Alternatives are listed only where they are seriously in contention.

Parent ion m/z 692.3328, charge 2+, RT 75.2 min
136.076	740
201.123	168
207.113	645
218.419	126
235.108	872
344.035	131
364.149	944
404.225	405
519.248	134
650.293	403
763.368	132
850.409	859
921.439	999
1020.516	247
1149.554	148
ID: YAEVASIMDAASR, confident
Elemental formula: C58H94N16O21S
Calculated monoisotopic mass: 1382.6500 Da
Mass error: +0.7 ppm
Explained intensity: 96%
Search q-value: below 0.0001
Neutral mass: 1382.651 Da
Order not shown by the fragments: Y1-A2, A10-R13
Identified fragments: {"404.23": "y4", "519.25": "y5", "650.29": "y6", "763.37": "y7", "850.41": "y8", "921.44": "y9", "1020.52": "y10", "1149.55": "y11", "235.11": "b2", "364.15": "b3", "207.11": "a2", "201.12": "SI internal", "136.08": "imm Y"}

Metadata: Sample species: Microbacterium sp. The sample: strain: Viu2A. Proteins were digested with trypsin. MS instrument: Q Exactive HF.